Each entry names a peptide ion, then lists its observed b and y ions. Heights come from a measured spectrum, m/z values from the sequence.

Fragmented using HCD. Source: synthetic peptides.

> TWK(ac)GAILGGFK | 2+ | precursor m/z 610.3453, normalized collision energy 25
147.113 2 y1
288.134 50 b2
294.181 1 y2
351.203 2 y3
408.224 9 y4
458.240 25 b3
466.782 25 y9 2+
515.261 2 b4
521.308 9 y5
559.821 20 y10 2+
586.298 3 b5
634.392 8 y6
699.382 3 b6
705.429 7 y7
762.451 86 y8
812.466 2 b7
932.556 100 y9

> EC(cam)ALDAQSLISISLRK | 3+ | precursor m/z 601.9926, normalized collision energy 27
147.113 2 y1
290.081 9 b2
352.227 2 y6 2+
361.118 5 b3
408.769 3 y7 2+
465.311 1 y8 2+
503.330 7 y4
508.827 5 y9 2+
572.856 9 y10 2+
608.375 33 y11 2+
616.414 5 y5
665.888 100 y12 2+
703.446 23 y6
722.430 55 y13 2+
757.949 76 y14 2+
816.530 14 y7
837.964 3 y15 2+
875.356 2 b8
929.614 3 y8
988.440 1 b9
1016.646 7 y9
1144.705 1 y10

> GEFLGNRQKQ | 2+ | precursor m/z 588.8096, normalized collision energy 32
147.076 17 y1
187.071 29 b2
275.171 10 y2
334.140 48 b3
365.701 12 y6 2+
422.243 16 y7 2+
495.778 31 y8 2+
673.374 10 y5
730.395 100 y6
774.389 9 b7
843.480 42 y7
990.548 19 y8
1030.543 20 b9

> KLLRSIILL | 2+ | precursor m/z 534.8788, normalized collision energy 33
132.102 18 y1
242.186 1 b2
245.186 34 y2
356.247 22 b6 2+
412.789 45 b7 2+
469.331 24 b8 2+
511.371 3 b4
598.404 4 b5
711.488 33 b6
714.487 4 y6
824.572 100 b7
827.571 21 y7
937.656 27 b8
940.655 19 y8

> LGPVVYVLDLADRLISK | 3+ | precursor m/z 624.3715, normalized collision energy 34
147.113 10 y1
171.113 7 b2
234.145 29 y2
268.166 6 b3
308.711 2 y5 2+
347.229 5 y3
367.234 5 b4
401.743 1 y7 2+
458.285 10 y8 2+
460.313 1 y4
466.302 4 b5
515.798 4 y9 2+
572.340 20 y10 2+
616.414 9 y5
621.874 27 y11 2+
629.366 2 b6
703.406 73 y12 2+
728.434 2 b7
731.441 10 y6
752.940 100 y13 2+
802.478 47 y7
851.001 10 y15 2+
879.512 25 y16 2+
915.562 19 y8
1030.589 28 y9
1143.673 34 y10
1242.742 14 y11
1405.805 10 y12
1411.794 1 b13
1504.873 3 y13
1524.878 3 b14

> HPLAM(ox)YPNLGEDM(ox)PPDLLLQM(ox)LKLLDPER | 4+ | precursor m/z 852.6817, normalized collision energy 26
175.119 7 y1
235.119 7 b2
365.173 2 b6 2+
401.214 46 y3
470.721 12 b8 2+
516.241 5 y4
527.263 17 b9 2+
555.774 5 b10 2+
566.276 7 b5
620.295 2 b11 2+
629.325 2 y5
629.845 2 y10 2+
636.361 68 y16 3+
677.808 10 b12 2+
685.372 7 y17 3+
686.387 7 y11 2+
729.339 29 b6
742.409 7 y6
751.326 5 b13 2+
799.471 7 y13 2+
870.504 2 y7
893.796 7 y23 3+
905.511 29 y15 2+
940.435 29 b8
954.037 100 y16 2+
1027.555 12 y17 2+
1035.522 5 b27 3+
1053.519 22 b9
1085.068 15 y18 2+
1110.540 7 b10
1149.590 5 y19 2+
1178.100 15 y20 2+
1239.583 7 b11
1354.610 5 b12
1371.766 2 y11
1501.645 10 b13

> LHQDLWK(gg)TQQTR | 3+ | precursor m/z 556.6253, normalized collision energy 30
175.119 9 y1
251.150 37 b2
276.167 11 y2
317.169 4 y5 2+
379.209 3 b3
404.225 23 y3
438.238 12 y6 2+
494.236 20 b4
518.272 11 b7 2+
531.278 12 y7 2+
532.284 37 y4
568.796 3 b8 2+
587.820 4 y8 2+
607.320 27 b5
633.331 100 y5
709.363 5 y10 2+
777.892 8 y11 2+
793.399 25 b6
875.469 27 y6
1061.549 4 y7

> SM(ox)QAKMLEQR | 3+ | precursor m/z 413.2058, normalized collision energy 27
175.119 21 y1
235.075 24 b2
273.156 3 y4 2+
281.636 3 b5 2+
303.178 49 y2
338.676 4 y5 2+
363.133 11 b3
402.723 21 y6 2+
432.220 81 y3
434.170 19 b4
438.242 29 y7 2+
502.271 43 y8 2+
545.304 100 y4
562.265 14 b5
575.789 29 y9 2+
676.345 56 y5
693.306 17 b6
804.440 13 y6
875.477 4 y7

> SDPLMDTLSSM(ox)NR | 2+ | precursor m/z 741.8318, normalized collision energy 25
175.119 2 y1
203.066 2 b2
289.162 2 y2
300.119 13 b3
413.203 17 b4
436.197 3 y3
523.229 9 y4
544.244 14 b5
610.261 27 y5
640.802 100 y11 2+
659.271 3 b6
698.316 2 y12 2+
723.345 13 y6
760.318 5 b7
824.393 14 y7
873.402 6 b8
939.420 33 y8
960.434 3 b9
1070.460 30 y9
1183.545 4 y10
1280.597 3 y11

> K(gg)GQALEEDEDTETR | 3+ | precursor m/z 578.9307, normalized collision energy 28
175.119 8 y1
250.135 3 b4 2+
253.632 3 y4 2+
276.167 29 y2
300.167 4 b2
306.677 6 b5 2+
311.146 1 y5 2+
371.198 10 b6 2+
375.667 2 y6 2+
405.209 25 y3
428.225 16 b3
433.180 5 y7 2+
435.719 5 b7 2+
493.233 7 b8 2+
497.702 4 y8 2+
499.262 83 b4
506.257 57 y4
557.754 2 b9 2+
562.223 2 y9 2+
612.346 88 b5
615.268 2 b10 2+
618.765 1 y10 2+
621.284 100 y5
665.792 1 b11 2+
741.389 63 b6
750.326 53 y6
865.353 75 y7
870.432 18 b7
985.458 13 b8
994.396 47 y8
1114.501 2 b9
1123.439 20 y9
1229.528 2 b10

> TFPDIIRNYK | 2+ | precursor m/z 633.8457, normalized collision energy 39
147.113 23 y1
249.123 8 b2
310.176 5 y2
403.748 9 y6 2+
509.788 41 y8 2+
580.320 13 y4
693.404 28 y5
806.488 56 y6
921.515 61 y7
1018.568 100 y8

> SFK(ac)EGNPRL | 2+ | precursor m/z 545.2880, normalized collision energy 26
235.108 18 b2
288.203 2 y2
385.256 35 y3
405.213 44 b3
428.238 99 y7 2+
479.741 4 b8 2+
499.299 8 y4
501.772 17 y8 2+
534.256 10 b4
556.320 67 y5
591.277 2 b5
685.363 100 y6
705.320 4 b6
855.468 76 y7